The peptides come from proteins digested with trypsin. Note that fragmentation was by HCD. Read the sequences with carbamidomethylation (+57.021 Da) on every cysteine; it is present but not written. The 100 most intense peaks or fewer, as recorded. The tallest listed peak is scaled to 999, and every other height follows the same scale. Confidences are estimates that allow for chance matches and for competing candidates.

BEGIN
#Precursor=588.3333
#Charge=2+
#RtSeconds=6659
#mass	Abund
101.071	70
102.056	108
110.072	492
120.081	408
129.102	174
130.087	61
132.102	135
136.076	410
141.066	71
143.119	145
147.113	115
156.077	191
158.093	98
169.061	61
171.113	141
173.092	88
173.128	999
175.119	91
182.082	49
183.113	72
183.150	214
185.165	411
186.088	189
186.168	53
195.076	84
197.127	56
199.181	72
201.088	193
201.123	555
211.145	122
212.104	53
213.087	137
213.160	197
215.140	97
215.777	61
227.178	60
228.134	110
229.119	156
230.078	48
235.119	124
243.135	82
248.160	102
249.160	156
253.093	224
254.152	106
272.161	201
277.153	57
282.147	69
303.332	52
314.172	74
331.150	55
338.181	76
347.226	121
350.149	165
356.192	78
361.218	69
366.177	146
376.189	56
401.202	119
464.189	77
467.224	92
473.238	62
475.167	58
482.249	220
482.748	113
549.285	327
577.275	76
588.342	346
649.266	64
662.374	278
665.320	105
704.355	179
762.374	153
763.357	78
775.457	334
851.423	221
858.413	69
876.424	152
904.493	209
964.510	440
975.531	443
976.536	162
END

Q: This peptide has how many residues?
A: Residue count: 11.

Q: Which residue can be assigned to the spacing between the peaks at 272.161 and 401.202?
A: The difference is 129.041, which corresponds to glutamate (E), residue mass 129.043.

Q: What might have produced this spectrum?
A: SLAELISDVTK
Conf.: confident, 99%

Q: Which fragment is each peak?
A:
mz,ion
147.11,y1
248.16,y2
347.23,y3
549.29,y5
662.37,y6
775.46,y7
904.49,y8
975.53,y9
201.12,b2
272.16,b3
401.20,b4
129.10,y1-H2O
130.09,y1-NH3
183.11,b2-H2O
254.15,b3-H2O
173.13,a2
314.17,internal LAE
102.06,E immonium
976.54,y9 iso1
Further peaks fit a co-eluting peptide: VILFDLDSVR (2+), giving y1 175.12, b2 213.16, y3 361.22, b5 588.34, y6 704.36, y7 851.42, y8 964.51